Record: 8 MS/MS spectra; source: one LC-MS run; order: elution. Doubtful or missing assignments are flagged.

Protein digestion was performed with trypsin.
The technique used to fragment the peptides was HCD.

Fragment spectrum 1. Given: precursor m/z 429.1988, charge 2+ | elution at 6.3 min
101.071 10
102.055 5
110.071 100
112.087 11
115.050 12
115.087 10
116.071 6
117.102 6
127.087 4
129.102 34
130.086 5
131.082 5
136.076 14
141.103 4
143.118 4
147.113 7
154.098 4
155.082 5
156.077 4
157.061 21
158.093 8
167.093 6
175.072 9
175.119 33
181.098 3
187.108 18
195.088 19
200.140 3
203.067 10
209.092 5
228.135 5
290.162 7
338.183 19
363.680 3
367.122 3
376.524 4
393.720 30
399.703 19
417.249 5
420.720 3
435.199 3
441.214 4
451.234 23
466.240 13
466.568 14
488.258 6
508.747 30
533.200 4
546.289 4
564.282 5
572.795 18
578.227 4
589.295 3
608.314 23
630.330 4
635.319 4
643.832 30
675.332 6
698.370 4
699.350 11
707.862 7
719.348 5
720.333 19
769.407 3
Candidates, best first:
1) HGLDN[-17.0265]YR, 0.75
Fragment assignments: 110.071 -> imm H; 112.087 -> imm R-NH3; 136.076 -> imm Y; 158.093 -> y1-NH3+; 167.093 -> a2+; 175.119 -> y1+; 195.088 -> b2+; 290.162 -> b3-H2O+; 338.183 -> y2+; 435.199 -> y3+; 533.200 -> y4-NH3+; 720.333 -> y6+

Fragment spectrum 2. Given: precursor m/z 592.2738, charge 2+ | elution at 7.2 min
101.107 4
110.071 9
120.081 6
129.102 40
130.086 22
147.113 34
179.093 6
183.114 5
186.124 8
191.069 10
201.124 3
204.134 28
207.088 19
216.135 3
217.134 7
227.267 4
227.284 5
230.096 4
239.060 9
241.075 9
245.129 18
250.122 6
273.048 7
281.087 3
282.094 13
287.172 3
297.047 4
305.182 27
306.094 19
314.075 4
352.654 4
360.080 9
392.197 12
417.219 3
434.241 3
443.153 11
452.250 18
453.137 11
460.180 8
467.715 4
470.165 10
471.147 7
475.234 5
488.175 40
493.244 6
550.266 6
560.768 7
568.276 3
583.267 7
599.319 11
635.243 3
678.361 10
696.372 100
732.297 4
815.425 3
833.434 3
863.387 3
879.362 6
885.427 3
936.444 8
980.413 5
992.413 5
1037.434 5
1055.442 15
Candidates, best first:
1) KGYGMGDAAEGK, 0.55
Fragment assignments: 101.107 -> a1+; 129.102 -> y1-H2O+; 130.086 -> y1-NH3+; 147.113 -> y1+; 186.124 -> b2+; 204.134 -> y2+; 583.267 -> precursor-H2O++; 980.413 -> b10+; 1037.434 -> b11+; 1055.442 -> y11+

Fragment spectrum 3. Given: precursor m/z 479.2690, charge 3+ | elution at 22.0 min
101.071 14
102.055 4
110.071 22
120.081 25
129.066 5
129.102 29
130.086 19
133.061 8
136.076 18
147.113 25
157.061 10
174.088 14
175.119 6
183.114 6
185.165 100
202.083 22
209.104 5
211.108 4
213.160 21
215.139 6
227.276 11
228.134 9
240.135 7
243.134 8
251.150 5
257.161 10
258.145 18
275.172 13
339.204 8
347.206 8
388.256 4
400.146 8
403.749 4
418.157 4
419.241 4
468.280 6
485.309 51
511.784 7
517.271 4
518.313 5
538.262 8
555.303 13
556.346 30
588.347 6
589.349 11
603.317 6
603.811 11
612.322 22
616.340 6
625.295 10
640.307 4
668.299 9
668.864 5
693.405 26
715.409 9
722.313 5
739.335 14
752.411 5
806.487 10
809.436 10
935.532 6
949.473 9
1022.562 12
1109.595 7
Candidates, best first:
1) VLNSSELHAPLQK, 0.99
Fragment assignments: 101.071 -> imm Q; 102.055 -> imm E; 110.071 -> imm H; 129.102 -> y1-H2O+; 130.086 -> y1-NH3+; 147.113 -> y1+; 174.088 -> NS-CO internal; 185.165 -> a2+; 202.083 -> NS internal; 209.104 -> HA internal; 213.160 -> b2+; 215.139 -> EL-CO internal; 228.134 -> LN internal; 243.134 -> EL internal; 251.150 -> LH internal; 257.161 -> y2-H2O+; 258.145 -> y2-NH3+; 275.172 -> y2+; 339.204 -> PLQ internal; 347.206 -> y6++; 388.256 -> y3+; 403.749 -> y7++; 418.157 -> NSSE internal; 419.241 -> LHAP internal; 468.280 -> y4-NH3+; 485.309 -> y4+; 511.784 -> y9++; 555.303 -> y10++; 556.346 -> y5+; 603.317 -> y11-H2O++; 603.811 -> y11-NH3++; 612.322 -> y11++; 668.864 -> y12++; 693.405 -> y6+; 806.487 -> y7+; 935.532 -> y8+; 1022.562 -> y9+; 1109.595 -> y10+

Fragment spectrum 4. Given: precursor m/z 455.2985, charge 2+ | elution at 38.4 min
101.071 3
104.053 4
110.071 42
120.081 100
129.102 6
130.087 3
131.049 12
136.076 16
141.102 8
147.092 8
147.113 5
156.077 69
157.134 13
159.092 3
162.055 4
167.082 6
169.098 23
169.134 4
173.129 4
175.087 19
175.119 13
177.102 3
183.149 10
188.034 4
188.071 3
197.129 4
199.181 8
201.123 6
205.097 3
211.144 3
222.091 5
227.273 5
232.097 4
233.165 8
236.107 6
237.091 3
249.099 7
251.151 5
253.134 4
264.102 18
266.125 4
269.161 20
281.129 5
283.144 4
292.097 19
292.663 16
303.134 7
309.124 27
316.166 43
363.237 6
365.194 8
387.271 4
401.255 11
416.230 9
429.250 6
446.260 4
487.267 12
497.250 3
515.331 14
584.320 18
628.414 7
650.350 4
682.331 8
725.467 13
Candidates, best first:
1) ALPIQVLR, 0.80
Fragment assignments: 101.071 -> imm Q; 157.134 -> a2+; 175.119 -> y1+; 363.237 -> y6++; 387.271 -> y3+; 515.331 -> y4+; 628.414 -> y5+; 725.467 -> y6+

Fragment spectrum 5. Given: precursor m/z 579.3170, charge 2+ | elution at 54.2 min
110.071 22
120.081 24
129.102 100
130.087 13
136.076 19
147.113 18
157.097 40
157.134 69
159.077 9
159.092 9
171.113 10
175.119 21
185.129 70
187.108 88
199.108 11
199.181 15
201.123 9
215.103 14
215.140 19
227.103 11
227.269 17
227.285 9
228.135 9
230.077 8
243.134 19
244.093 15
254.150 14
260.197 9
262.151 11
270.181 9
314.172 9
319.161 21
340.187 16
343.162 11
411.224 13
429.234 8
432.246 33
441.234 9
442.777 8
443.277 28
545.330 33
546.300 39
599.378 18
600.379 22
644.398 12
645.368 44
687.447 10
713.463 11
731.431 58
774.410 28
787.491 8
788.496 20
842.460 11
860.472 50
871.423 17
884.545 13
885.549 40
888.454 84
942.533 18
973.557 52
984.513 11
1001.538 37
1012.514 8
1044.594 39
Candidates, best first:
1) [+43.0058]-IINEVNGISR, 0.90
Fragment assignments: 129.102 -> a1+; 157.097 -> b1+; 175.119 -> y1+; 262.151 -> y2+; 270.181 -> b2+; 343.162 -> NEV internal; 546.300 -> y5+; 645.368 -> y6+; 774.410 -> y7+; 871.423 -> y8-NH3+; 888.454 -> y8+; 984.513 -> y9-NH3+; 1001.538 -> y9+

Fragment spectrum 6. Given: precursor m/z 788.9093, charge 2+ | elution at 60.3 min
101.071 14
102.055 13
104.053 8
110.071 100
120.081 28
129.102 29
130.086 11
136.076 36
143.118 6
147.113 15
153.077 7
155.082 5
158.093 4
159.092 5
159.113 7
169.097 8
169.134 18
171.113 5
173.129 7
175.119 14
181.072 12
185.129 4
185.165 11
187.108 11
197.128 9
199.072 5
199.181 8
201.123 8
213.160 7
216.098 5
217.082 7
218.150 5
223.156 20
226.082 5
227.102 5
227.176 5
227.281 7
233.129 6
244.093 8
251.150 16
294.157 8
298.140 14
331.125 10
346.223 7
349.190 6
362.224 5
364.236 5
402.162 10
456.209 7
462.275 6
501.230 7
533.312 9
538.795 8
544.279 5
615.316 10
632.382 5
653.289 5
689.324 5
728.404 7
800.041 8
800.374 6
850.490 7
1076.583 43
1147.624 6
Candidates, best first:
1) VSENAPEAFVALMAK, 0.99
Fragment assignments: 102.055 -> imm E; 104.053 -> imm M; 120.081 -> imm F; 129.102 -> y1-H2O+; 130.086 -> y1-NH3+; 147.113 -> y1+; 159.113 -> a2+; 169.097 -> b2-H2O+; 187.108 -> b2+; 201.123 -> y2-NH3+; 218.150 -> y2+; 298.140 -> b3-H2O+; 331.125 -> SEN internal; 349.190 -> y3+; 402.162 -> SENA internal; 462.275 -> y4+; 501.230 -> b5+; 533.312 -> y5+; 538.795 -> y10++; 544.279 -> PEAFV internal; 615.316 -> PEAFVA internal; 632.382 -> y6+; 850.490 -> y8+; 1076.583 -> y10+; 1147.624 -> y11+

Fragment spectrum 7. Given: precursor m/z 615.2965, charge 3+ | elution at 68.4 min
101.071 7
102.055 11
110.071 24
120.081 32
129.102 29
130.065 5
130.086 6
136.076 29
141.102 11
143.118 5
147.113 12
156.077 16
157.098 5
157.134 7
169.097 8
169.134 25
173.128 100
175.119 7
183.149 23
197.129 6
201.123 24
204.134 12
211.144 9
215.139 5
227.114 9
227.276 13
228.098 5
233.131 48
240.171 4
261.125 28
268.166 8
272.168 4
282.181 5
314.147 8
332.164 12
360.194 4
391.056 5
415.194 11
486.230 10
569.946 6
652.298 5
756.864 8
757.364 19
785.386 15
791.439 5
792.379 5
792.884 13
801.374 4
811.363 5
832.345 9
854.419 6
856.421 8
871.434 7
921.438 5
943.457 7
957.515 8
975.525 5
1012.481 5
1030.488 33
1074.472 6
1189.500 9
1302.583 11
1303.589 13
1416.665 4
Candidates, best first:
1) M[+15.9949]IAPILDEIADEYQGK and a sodium ion in place of a proton (+21.982 Da), position not fixed by the fragments, 0.90
Fragment assignments: 101.071 -> imm Q; 102.055 -> imm E; 129.102 -> y1-H2O+; 130.086 -> y1-NH3+; 136.076 -> imm Y; 147.113 -> y1+; 197.129 -> b2-CH4SO+; 204.134 -> y2+; 233.131 -> a2+; 261.125 -> b2+; 268.166 -> b3-CH4SO+; 282.181 -> IAP internal; 332.164 -> b3+; 756.864 -> y13++; 792.379 -> y14++; 832.345 -> y7+; 1074.472 -> y9+; 1189.500 -> y10+; 1302.583 -> y11+; 1303.589 -> y11+ M+1

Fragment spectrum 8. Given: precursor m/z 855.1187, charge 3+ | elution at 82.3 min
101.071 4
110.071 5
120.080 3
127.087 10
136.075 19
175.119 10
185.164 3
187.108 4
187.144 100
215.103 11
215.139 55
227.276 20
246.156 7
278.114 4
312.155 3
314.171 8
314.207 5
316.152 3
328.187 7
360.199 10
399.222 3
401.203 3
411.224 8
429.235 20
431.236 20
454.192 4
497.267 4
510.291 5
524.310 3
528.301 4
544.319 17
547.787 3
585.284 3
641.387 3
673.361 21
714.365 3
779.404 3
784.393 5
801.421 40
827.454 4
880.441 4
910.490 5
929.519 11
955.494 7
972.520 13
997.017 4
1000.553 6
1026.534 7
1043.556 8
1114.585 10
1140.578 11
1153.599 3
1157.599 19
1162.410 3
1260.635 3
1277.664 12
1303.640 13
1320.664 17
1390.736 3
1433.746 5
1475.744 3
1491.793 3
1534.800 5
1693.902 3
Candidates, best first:
1) TIVDVLDATTTLYNAK[+43.0058]QELANAR, 0.90
Fragment assignments: 101.071 -> imm Q; 136.075 -> imm Y; 175.119 -> y1+; 187.108 -> VD-CO internal; 187.144 -> a2+; 215.103 -> VD internal; 215.139 -> b2+; 246.156 -> y2+; 278.114 -> YN internal; 314.171 -> VDV internal; 314.207 -> b3+; 328.187 -> IVD internal; 360.199 -> y3+; 399.222 -> VLDA internal; 401.203 -> LDAT internal; 411.224 -> b4-H2O+; 429.235 -> b4+; 431.236 -> y4+; 510.291 -> b5-H2O+; 528.301 -> b5+; 544.319 -> y5+; 641.387 -> b6+; 673.361 -> y6+; 784.393 -> y7-NH3+; 801.421 -> y7+; 827.454 -> b8+; 910.490 -> b9-H2O+; 955.494 -> y8-NH3+; 972.520 -> y8+; 1026.534 -> y9-NH3+; 1043.556 -> y9+; 1140.578 -> y10-NH3+; 1157.599 -> y10+; 1303.640 -> y11-NH3+; 1320.664 -> y11+; 1433.746 -> y12+; 1534.800 -> y13+